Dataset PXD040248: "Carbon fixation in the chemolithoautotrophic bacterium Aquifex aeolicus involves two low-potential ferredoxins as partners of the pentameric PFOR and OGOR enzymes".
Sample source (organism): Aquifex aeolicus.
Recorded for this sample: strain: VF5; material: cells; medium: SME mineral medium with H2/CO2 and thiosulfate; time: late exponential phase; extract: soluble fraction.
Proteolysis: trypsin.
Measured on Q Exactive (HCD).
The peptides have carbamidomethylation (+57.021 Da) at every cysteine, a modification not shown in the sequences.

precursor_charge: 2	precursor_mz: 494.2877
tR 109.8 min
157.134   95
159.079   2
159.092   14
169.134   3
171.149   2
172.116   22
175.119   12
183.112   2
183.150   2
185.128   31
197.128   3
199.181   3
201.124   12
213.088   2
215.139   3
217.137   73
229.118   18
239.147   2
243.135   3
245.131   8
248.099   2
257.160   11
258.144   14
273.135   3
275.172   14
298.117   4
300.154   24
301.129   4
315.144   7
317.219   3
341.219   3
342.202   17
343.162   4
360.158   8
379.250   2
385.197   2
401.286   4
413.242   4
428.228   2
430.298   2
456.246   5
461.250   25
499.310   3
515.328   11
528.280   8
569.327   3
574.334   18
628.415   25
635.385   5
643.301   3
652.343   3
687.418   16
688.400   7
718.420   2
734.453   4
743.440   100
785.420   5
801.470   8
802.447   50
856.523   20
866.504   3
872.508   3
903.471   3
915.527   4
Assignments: 175.12 y1 +R; 401.29 y3 +LI; 515.33 y4 +N; 628.42 y5 +I; 743.44 y6 +D; 856.52 y7 +I; 245.13 b2 +MI; 360.16 b3 +D; 217.14 a2; 341.22 int(INL); 342.20 int(IDI); 343.16 int(DIN); 456.25 int(IDIN)
Peptide: MIDINLIR
ID confidence: 95%
Calculated monoisotopic mass: 986.5583 Da
Share of listed intensity explained: 37%
Protein: Serine--tRNA ligase (serS, O66647)
Protein positions: 1-8
Neutral mass: 986.561 Da
Likely interfering peptide: ALDLLWQK (2+), giving 185.13 b2; 275.17 y2; 300.15 b3; 413.24 b4; 461.25 y3; 574.33 y4; 687.42 y5; 802.45 y6; 915.53 y7